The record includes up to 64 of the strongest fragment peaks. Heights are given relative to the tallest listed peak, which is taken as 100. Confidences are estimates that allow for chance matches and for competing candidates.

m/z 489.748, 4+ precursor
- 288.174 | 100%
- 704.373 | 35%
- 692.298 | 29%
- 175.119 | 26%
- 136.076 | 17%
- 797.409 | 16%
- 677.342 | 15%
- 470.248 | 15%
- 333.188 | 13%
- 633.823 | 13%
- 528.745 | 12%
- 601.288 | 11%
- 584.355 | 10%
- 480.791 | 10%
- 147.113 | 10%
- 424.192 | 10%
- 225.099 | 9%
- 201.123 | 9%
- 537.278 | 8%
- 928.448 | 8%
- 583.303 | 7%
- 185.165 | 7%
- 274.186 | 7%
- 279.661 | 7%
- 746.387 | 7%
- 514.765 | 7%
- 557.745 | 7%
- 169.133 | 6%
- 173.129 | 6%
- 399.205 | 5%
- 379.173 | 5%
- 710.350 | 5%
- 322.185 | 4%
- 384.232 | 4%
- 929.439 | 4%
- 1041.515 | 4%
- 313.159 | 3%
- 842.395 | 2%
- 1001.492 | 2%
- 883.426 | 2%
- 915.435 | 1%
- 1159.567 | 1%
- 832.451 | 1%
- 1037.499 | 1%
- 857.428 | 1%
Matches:
#1 HSAQLPSGHIMPVMHSAR - near certain
PTMs: none; Cleavages seen: 10 of 17; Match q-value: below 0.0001; Stretches of unproven order: H1-S2, A3-Q4, P6-H9, P12-V13, S16-A17
Ion assignments:
y1: 175.119
y3: 333.188
y4: 470.248
y5: 601.288
y7: 797.409
y7++: 399.205
y8: 928.448
y13++: 710.350
b2: 225.099
b4: 424.192
b5: 537.278
b9: 915.435
b10++: 514.765
b11: 1159.567
y16-H2O++: 857.428
int(PSGH): 379.173

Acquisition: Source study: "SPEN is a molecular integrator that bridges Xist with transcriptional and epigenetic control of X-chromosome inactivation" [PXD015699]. The sample was sourced from Mus musculus. The study asks how the Xist-binding protein SPEN mediates gene silencing during X-chromosome loss of activity in mouse embryos and embryonic stem cells. Proteomics after GFP-trap pull-down from nuclear extracts was used to identify protein partners of SPEN's SPOC domain. Nuclear extracts from 50 million cells, sonication and Benzonase digestion, overnight GFP-trap magnetic agarose immunoprecipitation, five washes. Recorded for this sample: material: nuclear extract; extract: GFP-trap immunoprecipitate. The proteins underwent trypsin digestion. Instrument: Q Exactive HF-X (fragmentation by HCD).